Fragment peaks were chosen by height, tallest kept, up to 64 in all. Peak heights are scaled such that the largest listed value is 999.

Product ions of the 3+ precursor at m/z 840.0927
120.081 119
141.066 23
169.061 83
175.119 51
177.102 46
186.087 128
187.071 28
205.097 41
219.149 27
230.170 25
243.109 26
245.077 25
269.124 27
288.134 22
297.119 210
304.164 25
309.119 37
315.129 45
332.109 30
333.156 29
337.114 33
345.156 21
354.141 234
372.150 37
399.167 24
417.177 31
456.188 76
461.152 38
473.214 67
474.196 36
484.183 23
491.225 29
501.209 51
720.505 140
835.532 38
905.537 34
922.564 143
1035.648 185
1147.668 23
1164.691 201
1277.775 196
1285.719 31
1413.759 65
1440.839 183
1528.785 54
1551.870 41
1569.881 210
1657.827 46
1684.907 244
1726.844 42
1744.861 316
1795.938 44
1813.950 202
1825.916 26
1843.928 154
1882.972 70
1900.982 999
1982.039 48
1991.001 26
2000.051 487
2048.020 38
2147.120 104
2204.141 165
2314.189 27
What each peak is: 175.119 = y1 +R; 720.505 = y3 +IK[TMTpro]; 835.532 = y4 +D; 922.564 = y5 +S; 1035.648 = y6 +I; 1164.691 = y7 +E; 1277.775 = y8 +L; 1440.839 = y9 +Y; 1569.881 = y10 +E; 1684.907 = y11 +D; 1813.950 = y12 +E; 1900.982 = y13 +S; 2000.051 = y14 +V; 2147.120 = y15 +F; 2204.141 = y16 +G; 187.071 = b2 +EG; 315.129 = b3 +Q; 372.150 = b4 +G; 905.537 = y5-17; 1147.668 = y7-17; 1551.870 = y10-18; 1795.938 = y12-18; 1882.972 = y13-18; 1982.039 = y14-18; 2314.189 = y17-18; 169.061 = b2-18; 297.119 = b3-18; 354.141 = b4-18; 501.209 = b5-18; 177.102 = int GF-28; 186.087 = int GQ; 205.097 = int GF; 243.109 = int GQG; 245.077 = int ED; 304.164 = int GFV; 332.109 = int SED; 333.156 = int QGF; 461.152 = int SEDE; 120.081 = F immonium
Peptide call: EGQGFVSEDEYLEISDIK[TMTpro]R
Estimated probability: 0.99
Calculated mass: 2517.2560 Da | Intensity explained: 79% | Bond coverage: 16 of 18 | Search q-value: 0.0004 | Protein: Opioid-binding protein/cell adhesion molecule (Opcml, P32736) | Protein positions: 176-194 | Organism: Rattus norvegicus | Residues whose order the peaks leave open: E1-G2, I17-K18

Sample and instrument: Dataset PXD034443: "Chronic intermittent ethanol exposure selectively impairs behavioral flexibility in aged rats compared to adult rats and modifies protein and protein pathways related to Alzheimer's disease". Taxonomy: Rattus norvegicus. Sample details: material: hippocampus; time: young adult (8 weeks old at start); tmt mix: ethanol gavage and water gavage rats; fraction: 8. Digestion protease: trypsin. Acquisition instrument: Q Exactive HF.